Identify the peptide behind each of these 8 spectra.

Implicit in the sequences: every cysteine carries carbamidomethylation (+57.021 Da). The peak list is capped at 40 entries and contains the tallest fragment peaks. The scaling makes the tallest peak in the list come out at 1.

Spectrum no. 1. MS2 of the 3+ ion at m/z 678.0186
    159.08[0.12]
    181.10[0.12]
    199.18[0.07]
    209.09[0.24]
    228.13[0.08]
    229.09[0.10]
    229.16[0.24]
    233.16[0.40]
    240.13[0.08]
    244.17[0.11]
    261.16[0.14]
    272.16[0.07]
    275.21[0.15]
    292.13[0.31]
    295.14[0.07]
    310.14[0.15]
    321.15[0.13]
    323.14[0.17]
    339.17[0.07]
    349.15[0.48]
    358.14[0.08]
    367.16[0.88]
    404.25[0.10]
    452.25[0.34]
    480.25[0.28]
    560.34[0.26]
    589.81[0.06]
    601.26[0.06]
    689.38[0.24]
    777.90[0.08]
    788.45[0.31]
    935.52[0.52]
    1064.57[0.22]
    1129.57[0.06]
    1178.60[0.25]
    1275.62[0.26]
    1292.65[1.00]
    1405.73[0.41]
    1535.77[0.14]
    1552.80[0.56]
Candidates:
#1 [-17.0265]-QPTGLFINNEFVEGVEKK [0.99]
PTMs: cyclisation to pyroglutamate on the N-terminus
Organism: Sordaria macrospora
Observed mass: 2031.034 Da
Fragment ions:
1292.65	y11
367.16	b4
1552.80	y13
935.52	y8
349.15	b4-H2O
1405.73	y12
233.16	internal LF-CO
452.25	a5
292.13	b3-H2O
788.45	y7
480.25	b5
560.34	y5
1275.62	y11-NH3
1178.60	y10
209.09	b2
689.38	y6
1064.57	y9
275.21	y2
310.14	b3
1535.77	y13-NH3
261.16	internal LF
181.10	a2
159.08	internal TG
404.25	y3
229.09	internal NN
228.13	internal IN
358.14	internal NNE
272.16	y5-NH3²⁺
339.17	a4
589.81	y10²⁺

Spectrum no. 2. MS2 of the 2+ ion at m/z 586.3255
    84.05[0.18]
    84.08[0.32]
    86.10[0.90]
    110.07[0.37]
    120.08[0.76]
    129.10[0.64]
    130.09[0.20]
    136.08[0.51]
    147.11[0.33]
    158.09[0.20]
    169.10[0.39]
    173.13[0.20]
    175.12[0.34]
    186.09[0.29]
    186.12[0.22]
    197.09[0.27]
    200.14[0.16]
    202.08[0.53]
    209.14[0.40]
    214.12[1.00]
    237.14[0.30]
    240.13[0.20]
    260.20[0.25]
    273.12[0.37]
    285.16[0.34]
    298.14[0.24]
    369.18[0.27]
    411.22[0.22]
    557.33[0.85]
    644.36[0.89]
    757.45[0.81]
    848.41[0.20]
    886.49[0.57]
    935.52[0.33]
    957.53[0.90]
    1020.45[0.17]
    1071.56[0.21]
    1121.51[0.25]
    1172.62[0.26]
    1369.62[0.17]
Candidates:
#1 VNAELSPAELK selected as M+1 [0.90]
PTMs: none
Observed mass: 1170.636 Da (M+1 peak)
Fragment ions:
214.12	b2
86.10	Imm-L/I
957.53	y9
644.36	y6
557.33	y5
757.45	y7
129.10	y1-H2O
886.49	y8
169.10	internal PA
285.16	b3
147.11	y1
84.08	Imm-K-NH3
186.09	internal NA
197.09	b2-NH3
260.20	y2
298.14	internal PAE
411.22	internal PAEL
186.12	a2
158.09	internal NA-CO
130.09	y1-NH3
84.05	Imm-E-H2O

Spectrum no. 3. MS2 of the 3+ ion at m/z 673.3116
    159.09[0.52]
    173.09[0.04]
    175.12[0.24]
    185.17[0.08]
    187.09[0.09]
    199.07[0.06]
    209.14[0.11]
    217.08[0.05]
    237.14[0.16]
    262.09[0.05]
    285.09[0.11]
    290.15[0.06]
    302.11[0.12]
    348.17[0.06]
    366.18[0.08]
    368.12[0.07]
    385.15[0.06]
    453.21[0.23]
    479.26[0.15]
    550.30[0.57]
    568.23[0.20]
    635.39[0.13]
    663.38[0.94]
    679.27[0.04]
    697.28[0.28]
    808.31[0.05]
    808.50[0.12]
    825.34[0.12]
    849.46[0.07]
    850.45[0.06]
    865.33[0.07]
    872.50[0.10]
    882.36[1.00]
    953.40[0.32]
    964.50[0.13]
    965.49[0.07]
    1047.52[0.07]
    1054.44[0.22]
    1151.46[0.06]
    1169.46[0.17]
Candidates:
#1 HVELALWDTAGQEDYDR [0.99]
PTMs: none
Organism: Sordaria macrospora
Observed mass: 2016.913 Da
Fragment ions:
882.36	y7
663.38	b6
550.30	b5
159.09	Imm-W
953.40	y8
697.28	y5
175.12	y1
453.21	y3
1054.44	y9
568.23	y4
1169.46	y10
237.14	b2
479.26	b4
964.50	b8
635.39	a6
302.11	internal WD
825.34	y6
209.14	a2
366.18	b3
1047.52	b9-H2O
849.46	b7
865.33	y7-NH3
348.17	b3-H2O
199.07	internal DT-H2O
290.15	y2
1151.46	y10-H2O
808.31	y6-NH3
217.08	internal DT
679.27	y5-H2O
173.09	internal TA

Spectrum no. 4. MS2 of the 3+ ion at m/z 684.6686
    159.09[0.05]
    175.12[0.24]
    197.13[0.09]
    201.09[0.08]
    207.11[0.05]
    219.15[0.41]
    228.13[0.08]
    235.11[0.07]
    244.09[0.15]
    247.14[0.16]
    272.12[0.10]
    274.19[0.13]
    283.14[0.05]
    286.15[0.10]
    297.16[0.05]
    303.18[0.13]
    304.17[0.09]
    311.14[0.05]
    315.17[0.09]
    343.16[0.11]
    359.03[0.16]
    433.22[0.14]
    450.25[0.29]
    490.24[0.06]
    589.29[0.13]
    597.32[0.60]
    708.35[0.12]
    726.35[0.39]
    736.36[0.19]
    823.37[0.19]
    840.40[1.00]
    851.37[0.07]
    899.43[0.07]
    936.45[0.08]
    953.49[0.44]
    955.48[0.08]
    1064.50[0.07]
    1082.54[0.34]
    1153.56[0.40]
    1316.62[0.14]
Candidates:
#1 FVADGVFYAELNEFFQR [0.99]
PTMs: none
Organism: Sordaria macrospora
Observed mass: 2050.984 Da
Fragment ions:
840.40	y6
597.32	y4
953.49	y7
219.15	a2
1153.56	y9
726.35	y5
1082.54	y8
450.25	y3
175.12	y1
823.37	y6-NH3
736.36	b7
247.14	b2
244.09	internal NE
433.22	b4
1316.62	y10
589.29	b6
303.18	y2
708.35	y5-H2O
343.16	internal VADG
286.15	y2-NH3
272.12	internal DGV
304.17	internal GVF
228.13	internal LN
201.09	internal AE
936.45	y7-NH3
1064.50	y8-H2O
899.43	b8
235.11	internal YA
490.24	b5
283.14	internal FY-CO
207.11	internal YA-CO
311.14	internal FY

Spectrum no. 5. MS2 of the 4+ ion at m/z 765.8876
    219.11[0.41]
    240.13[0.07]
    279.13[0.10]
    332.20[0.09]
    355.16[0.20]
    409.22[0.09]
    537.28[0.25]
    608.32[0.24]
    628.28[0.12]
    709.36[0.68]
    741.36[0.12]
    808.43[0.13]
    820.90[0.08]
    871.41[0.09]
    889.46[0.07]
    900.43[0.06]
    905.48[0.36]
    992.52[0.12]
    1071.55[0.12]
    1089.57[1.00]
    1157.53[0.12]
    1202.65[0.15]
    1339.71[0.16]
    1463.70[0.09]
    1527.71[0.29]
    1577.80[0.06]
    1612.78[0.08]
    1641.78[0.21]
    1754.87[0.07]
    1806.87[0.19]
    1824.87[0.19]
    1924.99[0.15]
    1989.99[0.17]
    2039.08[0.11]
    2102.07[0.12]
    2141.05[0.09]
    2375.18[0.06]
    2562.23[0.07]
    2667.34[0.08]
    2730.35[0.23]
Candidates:
#1 AFLPAADCLLEM[+15.9949]M[+15.9949]ILHLPSPVTAQAYR [0.99]
PTMs: oxidation on M12 and oxidation on M13
Organism: Sordaria macrospora
Observed mass: 3059.521 Da
Fragment ions:
1089.57	y10
709.36	y6
219.11	b2
905.48	y8
537.28	y4
608.32	y5
355.16	internal PAAD
1339.71	y12
1924.99	y17-CH4SO
1202.65	y11
808.43	y7
992.52	y9
628.28	internal PAADCL
2102.07	y18
332.20	b3
409.22	y3
240.13	internal PAA
2375.18	y20

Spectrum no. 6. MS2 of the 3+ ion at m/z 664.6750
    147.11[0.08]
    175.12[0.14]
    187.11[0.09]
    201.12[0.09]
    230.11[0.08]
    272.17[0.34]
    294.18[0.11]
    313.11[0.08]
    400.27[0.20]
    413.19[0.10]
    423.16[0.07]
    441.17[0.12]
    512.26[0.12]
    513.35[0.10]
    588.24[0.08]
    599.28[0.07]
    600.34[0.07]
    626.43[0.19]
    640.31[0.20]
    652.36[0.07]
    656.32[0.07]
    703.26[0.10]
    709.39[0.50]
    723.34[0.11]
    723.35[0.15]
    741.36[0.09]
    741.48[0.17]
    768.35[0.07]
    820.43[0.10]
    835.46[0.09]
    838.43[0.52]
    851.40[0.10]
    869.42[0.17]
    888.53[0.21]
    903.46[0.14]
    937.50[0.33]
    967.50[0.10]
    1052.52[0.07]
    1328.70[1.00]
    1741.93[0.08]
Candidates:
#1 VSPPAM[+15.9949]VQTQVEGGSTLFK [0.90]
PTMs: oxidation on M6
Organism: Sordaria macrospora
Observed mass: 1991.003 Da
Fragment ions:
838.43	y8
709.39	y7
937.50	y9
640.31	internal PPAM[+15.9949]VQ
903.46	y17²⁺
512.26	internal PPAM[+15.9949]V
294.18	y2
820.43	y8-H2O
413.19	internal PPAM[+15.9949]
187.11	b2
147.11	y1
652.36	y6
599.28	b6

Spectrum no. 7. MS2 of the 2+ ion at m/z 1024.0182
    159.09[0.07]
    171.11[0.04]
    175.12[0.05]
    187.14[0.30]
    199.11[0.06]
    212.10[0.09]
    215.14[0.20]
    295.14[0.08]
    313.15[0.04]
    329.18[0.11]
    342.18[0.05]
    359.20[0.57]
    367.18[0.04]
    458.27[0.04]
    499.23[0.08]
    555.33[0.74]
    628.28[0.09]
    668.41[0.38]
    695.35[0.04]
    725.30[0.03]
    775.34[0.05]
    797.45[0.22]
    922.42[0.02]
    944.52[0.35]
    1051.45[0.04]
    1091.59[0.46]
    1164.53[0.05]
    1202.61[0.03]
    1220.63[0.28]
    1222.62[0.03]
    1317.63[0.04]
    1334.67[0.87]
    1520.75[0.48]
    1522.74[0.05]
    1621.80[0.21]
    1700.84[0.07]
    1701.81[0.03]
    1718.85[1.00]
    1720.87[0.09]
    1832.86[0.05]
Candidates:
#1 TLNPTWNEFFELPVPSR [0.99]
PTMs: none
Organism: Sordaria macrospora
Observed mass: 2046.022 Da
Fragment ions:
1718.85	y14
1334.67	y11
555.33	y5
359.20	y3
1520.75	y12
1091.59	y9
668.41	y6
944.52	y8
187.14	a2
1220.63	y10
797.45	y7
1621.80	y13
215.14	b2
329.18	b3
212.10	internal NP
628.28	internal PTWNE
295.14	internal NPT-H2O
499.23	internal NPTW
159.09	Imm-W
1700.84	y14-H2O
199.11	internal PT
342.18	y3-NH3
775.34	internal PTWNEF
175.12	y1
313.15	internal NPT
695.35	b6-H2O
171.11	internal PT-CO
458.27	y4
1701.81	y14-NH3
1202.61	y10-H2O

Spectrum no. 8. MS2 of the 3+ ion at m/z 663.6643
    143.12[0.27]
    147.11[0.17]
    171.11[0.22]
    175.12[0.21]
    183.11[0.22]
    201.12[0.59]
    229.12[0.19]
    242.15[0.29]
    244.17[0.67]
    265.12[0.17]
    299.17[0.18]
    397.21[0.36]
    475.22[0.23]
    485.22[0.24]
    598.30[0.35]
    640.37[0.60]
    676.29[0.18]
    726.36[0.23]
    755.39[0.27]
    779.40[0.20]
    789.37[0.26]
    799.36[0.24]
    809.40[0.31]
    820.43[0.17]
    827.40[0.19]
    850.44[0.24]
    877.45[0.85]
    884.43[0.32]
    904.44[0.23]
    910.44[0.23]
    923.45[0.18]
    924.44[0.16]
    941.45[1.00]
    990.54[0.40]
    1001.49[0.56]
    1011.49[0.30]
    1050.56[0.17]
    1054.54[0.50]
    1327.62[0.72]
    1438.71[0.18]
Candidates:
#1 EVYTSNLQLGGTQIM[+15.9949]YR [0.99]
PTMs: oxidation on M15
Organism: Sordaria macrospora
Observed mass: 1987.971 Da
Fragment ions:
941.45	y8
877.45	y8-CH4SO
201.12	a2
1054.54	y9
990.54	y9-CH4SO
598.30	y4
884.43	y7
809.40	y6-H2O
789.37	b7-H2O
485.22	y3
475.22	b4-H2O
726.36	y5
175.12	y1
827.40	y6
229.12	b2
299.17	internal QLG
923.45	y8-H2O
676.29	b6-H2O
820.43	y7-CH4SO
924.44	y8-NH3

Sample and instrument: Origin (species): Sordaria macrospora. The study asks which proteins interact with the putative nucleoporin POM33 in Sordaria macrospora, and whether it anchors the STRIPAK complex. TagRFP-T pulldowns from a POM33-TagRFP-T complemented deletion strain were compared with a free TagRFP-T control strain, with three biological replicates in two independent experiments, followed by label-free quantification. Protease used: trypsin. Mass spectrometer used: Q Exactive HF. Fragment peaks have been charge-reduced to 1+ wherever their charge could be determined.